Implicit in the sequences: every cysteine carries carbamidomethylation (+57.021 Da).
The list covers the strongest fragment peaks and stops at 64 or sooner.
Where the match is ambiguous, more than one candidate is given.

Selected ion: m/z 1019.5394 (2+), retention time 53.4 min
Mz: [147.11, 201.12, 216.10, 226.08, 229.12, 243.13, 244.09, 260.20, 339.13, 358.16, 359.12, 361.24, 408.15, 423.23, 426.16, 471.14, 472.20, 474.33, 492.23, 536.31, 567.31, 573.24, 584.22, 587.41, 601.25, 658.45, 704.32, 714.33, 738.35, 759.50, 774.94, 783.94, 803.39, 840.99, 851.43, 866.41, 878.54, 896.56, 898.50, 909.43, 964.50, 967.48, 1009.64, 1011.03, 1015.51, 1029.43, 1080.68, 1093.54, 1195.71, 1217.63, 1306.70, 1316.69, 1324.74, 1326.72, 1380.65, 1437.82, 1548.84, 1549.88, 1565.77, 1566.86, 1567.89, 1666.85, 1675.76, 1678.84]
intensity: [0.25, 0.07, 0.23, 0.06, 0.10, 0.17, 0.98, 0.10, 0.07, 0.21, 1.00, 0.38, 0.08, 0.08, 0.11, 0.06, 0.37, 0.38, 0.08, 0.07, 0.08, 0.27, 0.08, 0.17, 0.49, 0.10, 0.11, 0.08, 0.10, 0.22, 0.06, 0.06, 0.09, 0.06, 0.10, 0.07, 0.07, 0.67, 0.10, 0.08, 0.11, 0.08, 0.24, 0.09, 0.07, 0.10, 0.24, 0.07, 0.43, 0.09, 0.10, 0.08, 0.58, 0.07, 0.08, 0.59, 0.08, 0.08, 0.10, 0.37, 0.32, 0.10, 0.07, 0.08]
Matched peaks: 147.11 y1 | 260.20 y2 | 361.24 y3 | 474.33 y4 | 587.41 y5 | 658.45 y6 | 759.50 y7 | 896.56 y8 | 1009.64 y9 | 1080.68 y10 | 1195.71 y11 | 1324.74 y12 | 1437.82 y13 | 1566.86 y14 | 783.94 y14(2+) | 244.09 b2 | 359.12 b3 | 472.20 b4 | 601.25 b5 | 714.33 b6 | 1029.43 b9 | 1380.65 b12 | 878.54 y8-H2O | 1548.84 y14-H2O | 774.94 y14-H2O(2+) | 226.08 b2-H2O | 584.22 b5-NH3 | 216.10 a2 | 1011.03 parent-NH3(2+) | 201.12 DL-CO internal | 229.12 DL internal | 243.13 LE internal | 358.16 EDL internal | 423.23 AIHT internal
Peptide: NEDLELEDAIHTAILTLK (prob. 99%)
Modified residues: none | Elemental formula: C89H148N22O32 | Bonds covered: 16 of 17 | From protein: Proteasome subunit alpha type-2 (PSMA2, P25787) | Protein positions: 179-196 | Stretches of unproven order: N1-E2

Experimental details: The origin of the sample is Homo sapiens. Sample details: run type: fraction series; strain: Hep3B; material: cells; health: hepatocellular carcinoma; method: Q Exactive, data-dependent LC-MS/MS; fraction: fraction 8. Fragmented using HCD.